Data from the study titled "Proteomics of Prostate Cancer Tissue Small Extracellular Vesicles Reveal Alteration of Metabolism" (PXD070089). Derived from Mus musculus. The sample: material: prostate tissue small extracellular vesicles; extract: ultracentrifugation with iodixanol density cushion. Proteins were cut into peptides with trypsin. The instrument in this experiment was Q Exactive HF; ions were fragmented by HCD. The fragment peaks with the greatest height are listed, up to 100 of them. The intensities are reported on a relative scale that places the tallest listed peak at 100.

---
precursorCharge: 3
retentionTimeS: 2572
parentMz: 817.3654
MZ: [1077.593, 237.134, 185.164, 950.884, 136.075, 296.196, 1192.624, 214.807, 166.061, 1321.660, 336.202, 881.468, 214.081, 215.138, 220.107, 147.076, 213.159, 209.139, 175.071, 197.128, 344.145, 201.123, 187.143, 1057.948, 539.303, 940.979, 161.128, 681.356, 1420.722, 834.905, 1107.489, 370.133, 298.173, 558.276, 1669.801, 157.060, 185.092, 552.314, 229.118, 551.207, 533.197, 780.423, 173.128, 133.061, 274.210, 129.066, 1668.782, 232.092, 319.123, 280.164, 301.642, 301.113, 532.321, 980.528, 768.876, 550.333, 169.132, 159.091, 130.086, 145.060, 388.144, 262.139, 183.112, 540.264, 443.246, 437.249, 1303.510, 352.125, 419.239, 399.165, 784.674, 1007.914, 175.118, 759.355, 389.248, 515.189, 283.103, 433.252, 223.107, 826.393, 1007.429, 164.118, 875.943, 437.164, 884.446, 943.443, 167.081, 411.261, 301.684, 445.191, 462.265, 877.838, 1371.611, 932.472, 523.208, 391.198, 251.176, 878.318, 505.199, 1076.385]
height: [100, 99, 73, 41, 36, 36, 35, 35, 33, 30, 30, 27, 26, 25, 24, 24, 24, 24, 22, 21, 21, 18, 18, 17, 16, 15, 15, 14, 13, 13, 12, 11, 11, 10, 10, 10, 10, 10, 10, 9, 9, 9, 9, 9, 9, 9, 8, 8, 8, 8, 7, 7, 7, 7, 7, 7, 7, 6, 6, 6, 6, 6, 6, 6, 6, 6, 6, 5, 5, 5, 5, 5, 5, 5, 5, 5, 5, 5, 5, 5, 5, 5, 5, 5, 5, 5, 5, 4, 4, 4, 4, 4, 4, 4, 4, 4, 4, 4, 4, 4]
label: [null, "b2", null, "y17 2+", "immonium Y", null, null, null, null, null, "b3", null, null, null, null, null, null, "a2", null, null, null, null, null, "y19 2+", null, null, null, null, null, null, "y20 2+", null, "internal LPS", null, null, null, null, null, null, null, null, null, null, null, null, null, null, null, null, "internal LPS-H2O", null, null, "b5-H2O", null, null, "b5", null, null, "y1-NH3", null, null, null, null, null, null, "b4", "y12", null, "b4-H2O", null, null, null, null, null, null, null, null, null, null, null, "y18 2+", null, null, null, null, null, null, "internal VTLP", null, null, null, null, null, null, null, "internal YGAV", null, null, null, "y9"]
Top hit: VHVTLPSSYYGAVC(cam)GLC(cam)GNMDK and a sodium ion in place of a proton (+21.982 Da), position not fixed by the fragments, probability 40%
Precursor neutral mass: 2449.074 Da